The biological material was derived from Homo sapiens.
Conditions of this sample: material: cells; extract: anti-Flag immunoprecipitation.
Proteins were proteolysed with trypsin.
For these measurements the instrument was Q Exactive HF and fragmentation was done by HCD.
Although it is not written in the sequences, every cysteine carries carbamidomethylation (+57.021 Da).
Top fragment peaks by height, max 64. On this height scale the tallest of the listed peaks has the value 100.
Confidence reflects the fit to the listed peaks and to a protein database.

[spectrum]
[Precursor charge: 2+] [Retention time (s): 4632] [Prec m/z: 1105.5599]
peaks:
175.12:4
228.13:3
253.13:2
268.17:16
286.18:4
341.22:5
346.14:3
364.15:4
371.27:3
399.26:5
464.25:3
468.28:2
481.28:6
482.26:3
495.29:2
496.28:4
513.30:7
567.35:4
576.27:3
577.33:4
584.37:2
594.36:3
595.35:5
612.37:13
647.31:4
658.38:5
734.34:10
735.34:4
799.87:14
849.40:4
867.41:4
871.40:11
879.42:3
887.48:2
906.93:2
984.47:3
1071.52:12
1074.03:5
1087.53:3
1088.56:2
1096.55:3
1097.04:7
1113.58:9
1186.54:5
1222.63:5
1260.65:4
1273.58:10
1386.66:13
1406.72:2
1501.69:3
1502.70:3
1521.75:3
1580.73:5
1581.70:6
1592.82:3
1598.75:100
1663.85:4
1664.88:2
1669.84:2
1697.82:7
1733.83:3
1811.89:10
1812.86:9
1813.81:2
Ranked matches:
- ATLLNVPDLSDSIHSANASER (0.99)
Modified residues: none; Calculated mass: 2209.0975 Da; Error: +3.5 ppm; Matched intensity: 74%; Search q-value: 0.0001; Observed mass: 2209.105 Da; Order not shown by the fragments: A1-L3, N17-E20
What each peak is:
* 175.12 = y1
* 228.13 = int(LN)
* 268.17 = b3-H2O
* 286.18 = b3
* 341.22 = int(LLN)
* 371.27 = a4
* 399.26 = b4
* 495.29 = b5-H2O
* 496.28 = b5-NH3
* 513.30 = b5
* 576.27 = y5
* 584.37 = a6
* 594.36 = b6-H2O
* 595.35 = b6-NH3
* 612.37 = b6
* 647.31 = y6
* 734.34 = y7
* 799.87 = y15++
* 849.40 = y16++
* 871.40 = y8
* 984.47 = y9
* 1071.52 = y10
* 1096.55 = precursor-H2O++
* 1097.04 = precursor-NH3++
* 1186.54 = y11
* 1273.58 = y12
* 1386.66 = y13
* 1501.69 = y14
* 1502.70 = y14 isotope
* 1580.73 = y15-H2O
* 1581.70 = y15-NH3
* 1598.75 = y15
* 1697.82 = y16
* 1811.89 = y17